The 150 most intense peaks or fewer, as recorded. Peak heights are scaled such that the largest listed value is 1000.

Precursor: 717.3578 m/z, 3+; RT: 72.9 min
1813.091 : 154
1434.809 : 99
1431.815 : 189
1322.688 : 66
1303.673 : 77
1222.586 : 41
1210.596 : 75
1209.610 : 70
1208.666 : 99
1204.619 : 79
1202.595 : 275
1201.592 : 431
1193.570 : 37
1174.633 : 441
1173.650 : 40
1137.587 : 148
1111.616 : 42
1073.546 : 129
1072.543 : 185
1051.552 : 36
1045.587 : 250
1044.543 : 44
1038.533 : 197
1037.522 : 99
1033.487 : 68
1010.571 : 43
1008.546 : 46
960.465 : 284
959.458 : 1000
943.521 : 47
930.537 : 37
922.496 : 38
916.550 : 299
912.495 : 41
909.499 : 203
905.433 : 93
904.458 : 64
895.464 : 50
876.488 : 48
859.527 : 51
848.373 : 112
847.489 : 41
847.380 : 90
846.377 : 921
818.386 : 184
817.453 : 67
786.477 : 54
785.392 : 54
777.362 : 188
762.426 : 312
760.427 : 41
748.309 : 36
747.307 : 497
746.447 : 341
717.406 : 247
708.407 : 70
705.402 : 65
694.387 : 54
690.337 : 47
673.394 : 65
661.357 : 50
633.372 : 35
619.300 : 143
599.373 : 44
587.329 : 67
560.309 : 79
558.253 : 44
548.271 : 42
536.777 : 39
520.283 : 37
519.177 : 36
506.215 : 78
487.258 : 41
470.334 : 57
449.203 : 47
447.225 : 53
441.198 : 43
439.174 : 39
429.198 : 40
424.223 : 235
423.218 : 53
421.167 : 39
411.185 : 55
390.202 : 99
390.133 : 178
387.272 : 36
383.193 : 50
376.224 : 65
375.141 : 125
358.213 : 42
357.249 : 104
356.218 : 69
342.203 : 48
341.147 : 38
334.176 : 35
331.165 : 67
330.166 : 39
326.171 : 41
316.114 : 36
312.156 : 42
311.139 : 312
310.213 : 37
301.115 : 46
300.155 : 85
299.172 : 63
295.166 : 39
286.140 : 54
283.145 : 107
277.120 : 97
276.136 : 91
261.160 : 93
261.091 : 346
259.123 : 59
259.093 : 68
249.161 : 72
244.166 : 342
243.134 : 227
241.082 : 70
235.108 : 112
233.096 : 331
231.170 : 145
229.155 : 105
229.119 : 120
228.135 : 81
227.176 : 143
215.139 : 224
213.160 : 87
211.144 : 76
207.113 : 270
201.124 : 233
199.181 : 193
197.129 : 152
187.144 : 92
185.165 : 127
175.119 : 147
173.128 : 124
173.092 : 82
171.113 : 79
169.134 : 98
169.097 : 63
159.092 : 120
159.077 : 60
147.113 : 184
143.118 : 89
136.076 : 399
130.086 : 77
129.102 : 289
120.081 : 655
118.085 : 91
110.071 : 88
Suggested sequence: TAFEVLVEDIGAQSAIC[Carbamidomethyl]GGGR, probability 0.90
Precursor error: +2.0 ppm | Share of listed intensity explained: 9% | Backbone bonds with an ion: 12 of 20 | Stretches of unproven order: T1-A2, F3-E4, E8-I10, G11-A12, C17-G20
Fragment matches: [(120.081, "imm F"), (173.092, "b2"), (175.119, "y1"), (449.203, "b4"), (506.215, "y5"), (548.271, "b5"), (619.300, "y6"), (661.357, "b6"), (690.337, "y7"), (760.427, "b7"), (777.362, "y8"), (905.433, "y9"), (1033.487, "y11")]
Probably mixed in: MEEEGIFELLPK [z=2] - y1 147.113, y2 244.166, b2 261.091, y3 357.249, b3 390.133, y4 470.334, b4 519.177, y5 599.373, y6 746.447, y7 859.527, y8 916.550, y10 1174.633, y11 1303.673

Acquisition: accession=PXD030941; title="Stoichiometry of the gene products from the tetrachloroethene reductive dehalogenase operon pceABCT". Digestion enzyme: trypsin. Mass spectrometer used: Orbitrap Exploris 480.